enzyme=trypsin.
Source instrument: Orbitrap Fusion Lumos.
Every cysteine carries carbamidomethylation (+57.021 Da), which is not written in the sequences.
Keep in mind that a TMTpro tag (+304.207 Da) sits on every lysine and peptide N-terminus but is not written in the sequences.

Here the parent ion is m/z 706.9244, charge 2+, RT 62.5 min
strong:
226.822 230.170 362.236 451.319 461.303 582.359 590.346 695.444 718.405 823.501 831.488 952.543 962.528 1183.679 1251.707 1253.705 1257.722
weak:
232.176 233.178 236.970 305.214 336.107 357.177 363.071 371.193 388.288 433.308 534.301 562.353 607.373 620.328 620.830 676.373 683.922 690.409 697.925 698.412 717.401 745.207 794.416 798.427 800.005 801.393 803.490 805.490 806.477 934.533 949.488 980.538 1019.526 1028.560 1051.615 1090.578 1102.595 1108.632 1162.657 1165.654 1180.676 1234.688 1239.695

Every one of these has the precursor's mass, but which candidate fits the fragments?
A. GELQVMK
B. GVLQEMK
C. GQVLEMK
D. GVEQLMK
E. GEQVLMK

GVEQLMK, choice D. In terms of matched b and y ions, the counts are 6 for A, 8 for B, 6 for C, 12 for D and 8 for E.

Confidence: 99%
Marked peaks: tag ion = 305.214; internal VEQ = 357.177; b1 = 362.236; internal EQL = 371.193; a2 = 433.308; y1 = 451.319; b2 = 461.303; a3 = 562.353; y2 = 582.359; b3 = 590.346; a4 = 690.409; y3 = 695.444; prec-18^2+ = 697.925; prec-17^2+ = 698.412; b4 = 718.405; a5 = 803.490; y4-18 = 805.490; y4-17 = 806.477; y4 = 823.501; b5 = 831.488; y5-18 = 934.533; y5 = 952.543; b6 = 962.528; y6 = 1051.615